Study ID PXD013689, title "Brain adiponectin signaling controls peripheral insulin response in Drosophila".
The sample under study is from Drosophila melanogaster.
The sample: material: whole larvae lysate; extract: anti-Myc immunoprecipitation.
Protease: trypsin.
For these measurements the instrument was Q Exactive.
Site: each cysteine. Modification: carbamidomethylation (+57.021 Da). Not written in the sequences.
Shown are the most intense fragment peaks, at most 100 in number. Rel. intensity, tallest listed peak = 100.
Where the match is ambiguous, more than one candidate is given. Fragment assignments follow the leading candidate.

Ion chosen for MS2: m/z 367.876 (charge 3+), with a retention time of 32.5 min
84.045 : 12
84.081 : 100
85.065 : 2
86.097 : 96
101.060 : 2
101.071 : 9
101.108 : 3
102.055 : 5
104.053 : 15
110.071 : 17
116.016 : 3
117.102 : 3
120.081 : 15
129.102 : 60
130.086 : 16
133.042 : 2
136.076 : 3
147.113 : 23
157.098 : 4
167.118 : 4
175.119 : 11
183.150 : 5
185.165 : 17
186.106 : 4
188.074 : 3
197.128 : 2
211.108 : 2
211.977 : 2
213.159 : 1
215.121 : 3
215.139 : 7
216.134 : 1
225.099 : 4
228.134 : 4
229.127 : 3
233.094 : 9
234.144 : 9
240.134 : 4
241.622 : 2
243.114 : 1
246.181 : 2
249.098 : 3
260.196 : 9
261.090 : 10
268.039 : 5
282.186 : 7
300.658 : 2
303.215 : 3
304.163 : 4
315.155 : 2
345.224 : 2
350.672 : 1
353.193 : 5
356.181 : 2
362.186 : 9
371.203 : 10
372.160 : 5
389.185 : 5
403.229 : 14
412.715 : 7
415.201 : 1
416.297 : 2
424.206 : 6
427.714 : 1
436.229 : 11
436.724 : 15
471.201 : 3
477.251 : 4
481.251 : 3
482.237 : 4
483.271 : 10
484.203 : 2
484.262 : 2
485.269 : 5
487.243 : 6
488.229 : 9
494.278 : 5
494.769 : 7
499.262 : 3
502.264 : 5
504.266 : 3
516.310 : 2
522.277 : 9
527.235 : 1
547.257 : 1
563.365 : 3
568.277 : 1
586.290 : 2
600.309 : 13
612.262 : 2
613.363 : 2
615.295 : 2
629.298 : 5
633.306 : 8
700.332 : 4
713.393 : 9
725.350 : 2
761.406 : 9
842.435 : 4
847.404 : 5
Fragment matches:
84.081	imm(K-NH3)
86.097	imm(L/I)
129.102	y1-H2O+
147.113	y1+
185.165	a2+
130.086	y1-NH3+
436.724	y7-NH3++
84.045	imm(E-H2O)
436.229	y7-H2O++
761.406	y6+
101.071	imm(Q)
260.196	y2+
713.393	b6+
633.306	y5+
494.769	y8++
412.715	b7-H2O++
487.243	y4-NH3+
485.269	int VQKE
102.055	imm(E)
842.435	b7+
101.108	imm(K)
504.266	y4+
615.295	y5-H2O+
213.159	b2+
Leading candidate: LVQKEDELK
Estimated probability: 0.99
Modifications: none; Formula: C48H84N12O17; Calculated monoisotopic mass: 1100.6077 Da; Backbone bonds with an ion: 8 of 8; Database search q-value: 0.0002; Precursor neutral mass: 1100.606 Da; Stretches of unproven order: none
Likely also present: KAQCPIVER, charge 3, m/z 367.53; its peaks: y1+ 175.119, y2+ 304.163, y3+ 403.229, b4+ 488.229, y4+ 516.310, y5+ 613.363